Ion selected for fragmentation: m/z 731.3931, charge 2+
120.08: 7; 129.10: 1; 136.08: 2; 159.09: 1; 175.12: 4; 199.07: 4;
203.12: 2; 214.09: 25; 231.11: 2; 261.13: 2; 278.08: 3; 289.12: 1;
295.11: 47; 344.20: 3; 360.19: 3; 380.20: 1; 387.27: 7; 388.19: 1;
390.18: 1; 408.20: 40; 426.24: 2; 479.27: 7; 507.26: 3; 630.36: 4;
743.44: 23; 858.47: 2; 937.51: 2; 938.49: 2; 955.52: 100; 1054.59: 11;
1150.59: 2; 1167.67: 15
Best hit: FM[+15.9949]LVPDLGADLVR
P(correct): 99%
Modifications: oxidation on M2
Explained intensity: 87%
Bonds covered: 8 of 12
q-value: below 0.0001
What each peak is: 175.12 (y1) | 387.27 (y3) | 630.36 (y6) | 743.44 (y7) | 858.47 (y8) | 955.52 (y9) | 1054.59 (y10) | 1167.67 (y11) | 295.11 (b2) | 408.20 (b3) | 507.26 (b4) | 937.51 (y9-H2O) | 938.49 (y9-NH3) | 231.11 (b2-CH4SO) | 344.20 (b3-CH4SO) | 390.18 (b3-H2O) | 380.20 (a3) | 479.27 (a4) | 261.13 (int. M[+15.9949]L) | 360.19 (int. M[+15.9949]LV) | 120.08 (immonium F)

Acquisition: Biological source: Sordaria macrospora. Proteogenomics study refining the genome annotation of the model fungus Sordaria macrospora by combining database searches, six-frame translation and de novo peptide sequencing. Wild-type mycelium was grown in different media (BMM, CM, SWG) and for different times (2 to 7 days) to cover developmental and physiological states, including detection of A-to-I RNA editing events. Recorded for this sample: strain: R19027 (wild type); genotype: wild type; genome: PRJNA391581; material: mycelium; time: 7 days; medium: BMM liquid medium; method: trypsin digestion, pH 8. Digestion enzyme: trypsin.